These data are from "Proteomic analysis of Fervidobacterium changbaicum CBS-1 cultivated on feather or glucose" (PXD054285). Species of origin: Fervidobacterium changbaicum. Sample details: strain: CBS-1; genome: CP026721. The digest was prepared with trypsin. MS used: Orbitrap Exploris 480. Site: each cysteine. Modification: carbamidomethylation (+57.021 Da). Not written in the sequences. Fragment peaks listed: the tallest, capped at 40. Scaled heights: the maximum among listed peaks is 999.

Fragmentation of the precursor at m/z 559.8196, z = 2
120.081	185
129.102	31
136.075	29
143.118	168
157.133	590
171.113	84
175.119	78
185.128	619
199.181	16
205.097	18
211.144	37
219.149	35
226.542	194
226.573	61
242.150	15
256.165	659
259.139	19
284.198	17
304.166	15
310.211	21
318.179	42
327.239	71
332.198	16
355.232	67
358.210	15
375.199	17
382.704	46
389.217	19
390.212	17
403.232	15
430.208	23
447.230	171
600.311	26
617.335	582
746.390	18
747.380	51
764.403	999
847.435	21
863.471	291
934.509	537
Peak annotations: immonium F 120.081, internal AV-CO 143.118, a2 157.133, internal AV 171.113, y1 175.119, b2 185.128, internal FG 205.097, b3 256.165, y2-NH3 259.139, internal IAV 284.198, internal VFG 304.166, internal AVF 318.179, a4 327.239, b4 355.232, internal AVFG 375.199, y7++ 382.704, y3 390.212, y4-NH3 430.208, y4 447.230, y6-NH3 600.311, y6 617.335, y7-H2O 746.390, y7-NH3 747.380, y7 764.403, y8 863.471, y9 934.509
Top candidate: AIAVFGLGNTR
Reliability: secure, 99%
Chemical formula: C50H83N15O14
Bonds covered: 7 of 10
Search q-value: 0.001
From protein: 4Fe-4S dicluster domain-containing protein (CBS1_01710, A0ABX5QQC3)
Protein positions: 456-466
Measured neutral mass: 1117.625 Da